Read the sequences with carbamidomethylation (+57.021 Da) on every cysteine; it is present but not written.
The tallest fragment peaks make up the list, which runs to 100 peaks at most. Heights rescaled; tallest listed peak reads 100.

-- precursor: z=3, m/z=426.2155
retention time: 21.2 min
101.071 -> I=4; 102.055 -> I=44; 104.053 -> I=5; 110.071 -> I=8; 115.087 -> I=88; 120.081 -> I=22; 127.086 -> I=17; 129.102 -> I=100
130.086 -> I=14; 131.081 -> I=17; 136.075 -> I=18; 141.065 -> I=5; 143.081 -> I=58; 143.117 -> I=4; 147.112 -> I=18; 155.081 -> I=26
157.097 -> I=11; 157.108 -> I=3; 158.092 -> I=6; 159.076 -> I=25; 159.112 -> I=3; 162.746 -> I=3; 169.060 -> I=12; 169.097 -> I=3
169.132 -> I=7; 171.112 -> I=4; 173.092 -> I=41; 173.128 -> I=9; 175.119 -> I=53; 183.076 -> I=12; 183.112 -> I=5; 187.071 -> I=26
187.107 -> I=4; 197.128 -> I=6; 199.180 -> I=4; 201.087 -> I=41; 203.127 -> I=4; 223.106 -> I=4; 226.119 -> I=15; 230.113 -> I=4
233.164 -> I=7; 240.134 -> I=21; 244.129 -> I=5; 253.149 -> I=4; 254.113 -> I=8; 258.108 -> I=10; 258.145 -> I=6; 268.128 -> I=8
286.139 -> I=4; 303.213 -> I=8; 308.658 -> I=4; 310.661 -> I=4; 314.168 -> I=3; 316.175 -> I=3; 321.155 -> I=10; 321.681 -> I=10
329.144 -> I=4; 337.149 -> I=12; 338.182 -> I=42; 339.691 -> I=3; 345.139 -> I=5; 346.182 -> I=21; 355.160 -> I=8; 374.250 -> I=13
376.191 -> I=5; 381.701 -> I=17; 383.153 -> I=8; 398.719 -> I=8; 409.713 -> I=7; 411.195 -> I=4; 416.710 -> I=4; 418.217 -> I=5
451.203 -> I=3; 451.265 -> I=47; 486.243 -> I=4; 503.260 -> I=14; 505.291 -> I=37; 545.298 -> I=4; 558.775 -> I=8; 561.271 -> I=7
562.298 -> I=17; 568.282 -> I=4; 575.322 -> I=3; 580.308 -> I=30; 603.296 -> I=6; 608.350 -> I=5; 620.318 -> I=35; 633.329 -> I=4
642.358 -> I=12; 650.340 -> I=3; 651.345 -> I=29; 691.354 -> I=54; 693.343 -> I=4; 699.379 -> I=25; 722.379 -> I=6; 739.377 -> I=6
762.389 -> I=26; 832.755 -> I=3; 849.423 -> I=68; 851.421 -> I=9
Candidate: AAEGVSAADMAKR - 99%
PTMs: none
Calculated mass: 1275.6241 Da
Precursor mass error: +0.4 ppm
From protein: RNA-binding protein 28 (RBM28, Q9NW13)
Residues: 454-466
Species: Homo sapiens
Residues whose order the peaks leave open: none
Fragment matches:
m/z 175.119: y1
m/z 303.213: y2
m/z 374.250: y3
m/z 505.291: y4
m/z 253.149: y4++
m/z 620.318: y5
m/z 310.661: y5++
m/z 691.354: y6
m/z 346.182: y6++
m/z 762.389: y7
m/z 381.701: y7++
m/z 849.423: y8
m/z 503.260: y10++
m/z 603.296: y12++
m/z 143.081: b2
m/z 329.144: b4
m/z 157.108: y1-H2O
m/z 158.092: y1-NH3
m/z 558.775: y11-H2O++
m/z 254.113: b3-H2O
m/z 115.087: a2
m/z 244.129: a3
m/z 230.113: SAA internal
m/z 240.134: VSA-H2O internal
m/z 258.108: AEG internal
m/z 258.145: VSA internal
m/z 268.128: EGV-H2O internal
m/z 286.139: EGV internal
m/z 345.139: SAAD internal
m/z 102.055: imm E
m/z 104.053: imm M

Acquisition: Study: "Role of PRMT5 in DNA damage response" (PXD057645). Source species: Homo sapiens. Sample conditions: treatment: untreated. Proteins were cut into peptides with trypsin. Acquired on Orbitrap Exploris 240 with HCD.